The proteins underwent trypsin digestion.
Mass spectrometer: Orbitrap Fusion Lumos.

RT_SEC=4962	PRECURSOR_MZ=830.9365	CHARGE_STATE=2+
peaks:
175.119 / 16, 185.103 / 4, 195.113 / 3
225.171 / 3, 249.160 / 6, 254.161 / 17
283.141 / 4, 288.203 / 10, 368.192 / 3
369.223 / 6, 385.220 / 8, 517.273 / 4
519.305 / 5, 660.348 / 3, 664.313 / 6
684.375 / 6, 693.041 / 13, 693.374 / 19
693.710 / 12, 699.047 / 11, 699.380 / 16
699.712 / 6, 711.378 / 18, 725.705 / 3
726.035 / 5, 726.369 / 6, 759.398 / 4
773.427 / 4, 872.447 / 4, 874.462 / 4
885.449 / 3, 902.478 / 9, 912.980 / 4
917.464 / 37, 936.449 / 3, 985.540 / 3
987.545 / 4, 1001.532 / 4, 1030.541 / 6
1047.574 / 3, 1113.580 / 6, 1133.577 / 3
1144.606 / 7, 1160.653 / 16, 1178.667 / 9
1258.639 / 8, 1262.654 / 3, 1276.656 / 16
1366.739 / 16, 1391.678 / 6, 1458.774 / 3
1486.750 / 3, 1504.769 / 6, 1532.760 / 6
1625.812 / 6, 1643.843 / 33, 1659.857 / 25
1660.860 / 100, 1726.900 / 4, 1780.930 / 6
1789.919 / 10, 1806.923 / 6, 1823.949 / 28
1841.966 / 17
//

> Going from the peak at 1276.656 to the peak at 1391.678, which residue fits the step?
Difference 115.022, in line with aspartate (D) (residue mass 115.027).

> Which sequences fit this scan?
RLDFQLELENVER, 99%

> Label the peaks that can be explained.
  1660.860 precursor
  1276.656 y10
  175.119 y1
  902.478 b7
  385.220 b3
  1258.639 b10
  1144.606 b9
  1391.678 y11
  1504.769 y12
  759.398 y6
  1001.532 y8
  773.427 b6
  517.273 y4
  368.192 b3-NH3
  885.449 b7-NH3
  1486.750 b12
  660.348 b5

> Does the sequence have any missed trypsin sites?
1: after R1.

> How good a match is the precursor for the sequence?
The calculated m/z equals 830.9363; accordingly, the error equals +0.2 ppm.

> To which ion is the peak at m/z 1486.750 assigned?
Identity of m/z 1486.750: b12 - the first 12 residues (RLDFQLELENVE), charge 1+.